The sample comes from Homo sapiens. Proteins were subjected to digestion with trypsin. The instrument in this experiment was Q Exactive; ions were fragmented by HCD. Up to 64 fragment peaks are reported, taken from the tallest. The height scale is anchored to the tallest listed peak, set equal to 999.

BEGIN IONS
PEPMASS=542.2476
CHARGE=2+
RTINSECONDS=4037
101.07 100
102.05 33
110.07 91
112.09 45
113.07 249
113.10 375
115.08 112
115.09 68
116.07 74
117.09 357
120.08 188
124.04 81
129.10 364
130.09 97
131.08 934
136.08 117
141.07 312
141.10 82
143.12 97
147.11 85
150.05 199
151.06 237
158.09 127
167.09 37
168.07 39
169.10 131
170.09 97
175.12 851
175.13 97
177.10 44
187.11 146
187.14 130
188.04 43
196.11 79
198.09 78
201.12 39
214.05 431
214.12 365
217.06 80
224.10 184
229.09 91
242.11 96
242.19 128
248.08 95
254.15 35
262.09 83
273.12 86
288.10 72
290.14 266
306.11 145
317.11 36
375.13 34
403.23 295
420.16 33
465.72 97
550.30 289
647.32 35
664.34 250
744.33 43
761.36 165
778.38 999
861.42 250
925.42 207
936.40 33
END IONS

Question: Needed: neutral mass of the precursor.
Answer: Computed: 1082.481 Da. Method: (m/z − 1.00728) × 2.

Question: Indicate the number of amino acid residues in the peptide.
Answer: The peptide has 8 residues.

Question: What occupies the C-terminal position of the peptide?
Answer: That is arginine (R).

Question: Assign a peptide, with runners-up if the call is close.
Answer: [Carbamidomethyl]-TM[Oxidation]NNFLDR (85%)

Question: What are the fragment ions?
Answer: y1 = 175.12, y2 = 290.14, y3 = 403.23, y4 = 550.30, y5 = 664.34, y6 = 778.38, y7 = 925.42, b2 = 306.11, b3 = 420.16, y1-NH3 = 158.09, y2-NH3 = 273.12, y5-NH3 = 647.32, y6-NH3 = 761.36, y7-CH4SO = 861.42, b2-CH4SO = 242.11, b2-H2O = 288.10, a1 = 131.08, internal NN = 229.09, internal M[Oxidation]N = 262.09, imm(R-NH3) = 112.09, imm(F) = 120.08

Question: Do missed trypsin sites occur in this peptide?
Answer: Missed sites: 0.

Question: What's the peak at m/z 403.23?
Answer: The peak at m/z 403.23 comes from y3, that is, the last 3 residues (LDR), charge 1+.